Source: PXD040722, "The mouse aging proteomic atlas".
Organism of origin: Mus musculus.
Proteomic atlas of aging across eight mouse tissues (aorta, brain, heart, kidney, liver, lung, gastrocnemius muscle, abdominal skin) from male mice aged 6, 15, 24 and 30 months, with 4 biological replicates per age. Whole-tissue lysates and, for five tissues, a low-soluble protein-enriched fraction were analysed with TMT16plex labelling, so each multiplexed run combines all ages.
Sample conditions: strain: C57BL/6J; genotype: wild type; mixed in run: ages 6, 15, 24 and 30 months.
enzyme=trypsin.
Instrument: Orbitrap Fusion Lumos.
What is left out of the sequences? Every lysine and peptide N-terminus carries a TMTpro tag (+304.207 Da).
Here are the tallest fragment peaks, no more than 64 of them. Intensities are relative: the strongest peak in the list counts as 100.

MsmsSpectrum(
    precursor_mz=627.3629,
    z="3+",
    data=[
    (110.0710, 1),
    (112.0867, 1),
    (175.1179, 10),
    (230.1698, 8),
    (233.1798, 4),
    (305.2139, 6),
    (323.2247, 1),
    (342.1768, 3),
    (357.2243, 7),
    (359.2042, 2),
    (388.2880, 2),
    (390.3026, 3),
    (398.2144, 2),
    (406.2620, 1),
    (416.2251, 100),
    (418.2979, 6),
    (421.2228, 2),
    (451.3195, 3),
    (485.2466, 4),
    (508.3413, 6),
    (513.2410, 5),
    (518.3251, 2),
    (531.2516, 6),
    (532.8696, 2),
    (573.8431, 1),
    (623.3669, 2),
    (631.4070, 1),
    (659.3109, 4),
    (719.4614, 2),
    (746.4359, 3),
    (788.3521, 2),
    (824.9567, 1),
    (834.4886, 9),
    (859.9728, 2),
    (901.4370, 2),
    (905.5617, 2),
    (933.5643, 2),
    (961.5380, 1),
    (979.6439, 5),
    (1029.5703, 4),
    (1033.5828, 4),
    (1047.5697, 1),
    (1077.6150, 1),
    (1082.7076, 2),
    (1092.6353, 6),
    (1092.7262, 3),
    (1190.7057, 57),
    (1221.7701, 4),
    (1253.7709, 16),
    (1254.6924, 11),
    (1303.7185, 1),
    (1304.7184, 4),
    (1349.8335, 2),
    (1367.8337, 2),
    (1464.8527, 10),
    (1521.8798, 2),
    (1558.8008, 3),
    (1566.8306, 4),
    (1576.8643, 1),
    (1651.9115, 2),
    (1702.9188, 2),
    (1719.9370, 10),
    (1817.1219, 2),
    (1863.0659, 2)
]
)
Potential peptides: {"LKEIEQN[+0.9840]GPSR": "99%"}
Calculated mass: 1879.0660 Da
Precursor mass error: +0.5 ppm
Intensity explained: 46%
Bonds covered: 8 of 10
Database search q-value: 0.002
From protein: Transmembrane and coiled-coil domains protein 2 (Tmcc2, Q80W04)
Position in protein: 358-368
Species: Mus musculus
Residues whose order the peaks leave open: K2-E3, P9-S10
Peak annotations: y1 175.1179, y3 359.2042, y4 416.2251, y5 531.2516, y6 659.3109, y7 788.3521, y8 901.4370, b1 418.2979, b3 979.6439, b4 1092.7262, b5 1221.7701, b6 1349.8335, b7 1464.8527, b8 1521.8798, y3-NH3 342.1768, y4-H2O 398.2144, y5-H2O 513.2410, a1 390.3026, imm. R-NH3 112.0867, cleaved tag 305.2139